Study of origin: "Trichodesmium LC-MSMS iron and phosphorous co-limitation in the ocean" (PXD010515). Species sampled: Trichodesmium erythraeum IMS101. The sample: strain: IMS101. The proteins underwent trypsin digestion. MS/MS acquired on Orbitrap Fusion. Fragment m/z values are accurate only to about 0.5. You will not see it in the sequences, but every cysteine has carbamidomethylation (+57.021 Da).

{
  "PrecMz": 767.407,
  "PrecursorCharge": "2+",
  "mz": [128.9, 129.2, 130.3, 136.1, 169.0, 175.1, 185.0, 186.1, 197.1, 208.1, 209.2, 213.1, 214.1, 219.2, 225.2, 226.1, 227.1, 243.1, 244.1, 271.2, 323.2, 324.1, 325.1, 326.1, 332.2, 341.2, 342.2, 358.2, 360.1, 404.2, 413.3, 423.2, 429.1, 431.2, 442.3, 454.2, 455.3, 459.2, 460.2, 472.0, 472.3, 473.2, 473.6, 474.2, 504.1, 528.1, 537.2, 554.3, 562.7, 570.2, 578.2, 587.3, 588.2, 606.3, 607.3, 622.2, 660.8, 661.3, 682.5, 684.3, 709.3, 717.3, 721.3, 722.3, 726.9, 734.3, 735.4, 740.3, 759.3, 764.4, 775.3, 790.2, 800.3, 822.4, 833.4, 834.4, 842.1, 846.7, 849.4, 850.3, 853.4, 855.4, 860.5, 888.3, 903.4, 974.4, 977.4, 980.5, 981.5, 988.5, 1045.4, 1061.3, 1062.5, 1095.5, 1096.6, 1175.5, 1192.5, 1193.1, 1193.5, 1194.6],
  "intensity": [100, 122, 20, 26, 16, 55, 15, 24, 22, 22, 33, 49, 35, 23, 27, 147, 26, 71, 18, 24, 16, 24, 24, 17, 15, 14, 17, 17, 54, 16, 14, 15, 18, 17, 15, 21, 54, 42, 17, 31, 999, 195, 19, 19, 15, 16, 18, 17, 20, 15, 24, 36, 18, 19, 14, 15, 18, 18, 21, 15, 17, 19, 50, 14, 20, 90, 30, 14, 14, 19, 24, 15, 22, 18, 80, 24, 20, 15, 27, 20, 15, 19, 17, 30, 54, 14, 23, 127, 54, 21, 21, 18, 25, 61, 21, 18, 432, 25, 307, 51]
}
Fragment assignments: y1 (175.1), y4 (472.3), y5 (587.3), y6 (734.3), y7 (833.4), y8 (980.5), y9 (1095.5), y10 (1192.5), b2 (214.1), b7 (800.3), b9 (1062.5), y2-17 (271.2), y4-18 (454.2), y4-17 (455.3), b2-17 (197.1), b3-18 (324.1), b9-17 (1045.4), a2 (186.1), y4 iso1 (473.2), y5 iso1 (588.2), y6 iso1 (735.4), y7 iso1 (834.4), y8 iso1 (981.5), y9 iso1 (1096.6)
ID: VNKPDFVFDPSIR
P(correct): 99%
Chemical formula: C71H108N18O20
Calculated mass: 1532.7987 Da
Backbone bonds with an ion: 9 of 12
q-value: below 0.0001
From protein: 3-dehydroquinate synthase (Tery_2977, Q110D9)
Protein positions: 15-27